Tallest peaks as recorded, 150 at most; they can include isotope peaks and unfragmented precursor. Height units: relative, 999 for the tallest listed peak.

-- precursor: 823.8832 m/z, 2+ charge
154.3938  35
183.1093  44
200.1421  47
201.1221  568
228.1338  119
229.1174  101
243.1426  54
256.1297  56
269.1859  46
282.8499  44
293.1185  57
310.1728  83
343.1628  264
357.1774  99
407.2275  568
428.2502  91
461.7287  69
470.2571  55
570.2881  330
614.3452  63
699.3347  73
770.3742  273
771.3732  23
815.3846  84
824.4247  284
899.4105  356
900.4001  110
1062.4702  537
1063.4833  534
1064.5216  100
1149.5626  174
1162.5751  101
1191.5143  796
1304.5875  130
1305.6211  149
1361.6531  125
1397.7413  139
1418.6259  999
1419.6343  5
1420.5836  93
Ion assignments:
201.1221	a2+
228.1338	internal-IGG
229.1174	b2+
310.1728	y2+
343.1628	b4+
357.1774	internal-GGLE
407.2275	y3+
570.2881	y4+
699.3347	y5+
770.3742	y6+
771.3732	y6+ M+1
815.3846	precursor-NH3++
899.4105	y7+
1062.4702	y8+
1191.5143	y9+
1304.5875	y10+
1361.6531	y11+
1418.6259	y12+
1419.6343	y12+ M+1
Call: DIGGLEYEAEYPYK - firm
Mods: none | Elemental formula: C76H107N15O26 | Calculated monoisotopic mass: 1645.7512 Da | Precursor error: +0.4 ppm | Observed mass: 1645.752 Da

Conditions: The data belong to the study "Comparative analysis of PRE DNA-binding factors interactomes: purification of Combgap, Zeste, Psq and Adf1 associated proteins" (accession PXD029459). The sample is from Drosophila melanogaster. Proteolysis: trypsin. Instrument = Orbitrap Fusion Lumos.